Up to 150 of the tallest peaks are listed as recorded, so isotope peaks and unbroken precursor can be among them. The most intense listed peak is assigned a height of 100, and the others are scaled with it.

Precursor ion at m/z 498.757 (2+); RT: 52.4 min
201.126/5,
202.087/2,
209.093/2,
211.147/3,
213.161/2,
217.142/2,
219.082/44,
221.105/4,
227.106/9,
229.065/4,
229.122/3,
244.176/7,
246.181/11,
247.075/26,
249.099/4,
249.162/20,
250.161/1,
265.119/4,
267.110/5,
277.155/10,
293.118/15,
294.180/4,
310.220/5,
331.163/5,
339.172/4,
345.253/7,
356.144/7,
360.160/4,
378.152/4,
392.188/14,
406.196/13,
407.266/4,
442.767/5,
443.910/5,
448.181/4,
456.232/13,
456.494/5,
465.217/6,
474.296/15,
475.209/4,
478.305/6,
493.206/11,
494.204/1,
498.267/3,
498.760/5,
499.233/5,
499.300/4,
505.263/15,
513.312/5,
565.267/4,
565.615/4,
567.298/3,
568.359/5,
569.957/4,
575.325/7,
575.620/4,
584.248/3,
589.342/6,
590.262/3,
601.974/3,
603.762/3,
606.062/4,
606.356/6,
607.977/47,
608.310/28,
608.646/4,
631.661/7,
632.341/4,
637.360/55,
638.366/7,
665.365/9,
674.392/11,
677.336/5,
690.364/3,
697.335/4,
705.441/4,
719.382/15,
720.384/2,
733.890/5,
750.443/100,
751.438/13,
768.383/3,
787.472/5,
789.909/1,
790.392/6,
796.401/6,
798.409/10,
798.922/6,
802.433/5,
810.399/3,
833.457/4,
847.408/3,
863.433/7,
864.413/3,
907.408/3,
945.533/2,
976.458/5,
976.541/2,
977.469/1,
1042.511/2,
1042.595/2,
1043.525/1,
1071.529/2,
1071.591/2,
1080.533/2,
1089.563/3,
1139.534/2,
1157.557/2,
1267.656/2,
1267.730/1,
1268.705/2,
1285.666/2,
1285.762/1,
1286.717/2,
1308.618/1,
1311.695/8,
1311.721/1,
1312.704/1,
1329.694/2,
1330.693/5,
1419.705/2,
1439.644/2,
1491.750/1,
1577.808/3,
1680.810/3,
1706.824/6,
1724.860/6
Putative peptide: DMLYEVVK
Confidence in the match: confident, 98%
Lower-ranked matches: none
Modifications: none
Elemental formula: C45H73N9O14S
Monoisotopic mass: 995.4998 Da
Share of listed intensity explained: 33%
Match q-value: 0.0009
Precursor neutral mass: 995.499 Da
Annotation: [(219.082, "a2"), (229.065, "b2-H2O"), (246.181, "y2"), (247.075, "b2"), (345.253, "y3"), (360.160, "b3"), (406.196, "internal-LYE"), (474.296, "y4"), (498.760, "parent++"), (637.360, "y5"), (638.366, "y5 13C"), (750.443, "y6")]

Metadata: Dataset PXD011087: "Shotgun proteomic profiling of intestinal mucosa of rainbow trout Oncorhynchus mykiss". Source organism: Oncorhynchus mykiss. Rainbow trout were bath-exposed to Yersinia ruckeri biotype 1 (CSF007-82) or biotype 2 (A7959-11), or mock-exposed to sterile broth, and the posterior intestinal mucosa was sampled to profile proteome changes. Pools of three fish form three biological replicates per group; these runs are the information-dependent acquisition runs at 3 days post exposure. Digestion of the proteins employed trypsin. The experiment used TripleTOF 5600 as its mass spectrometer.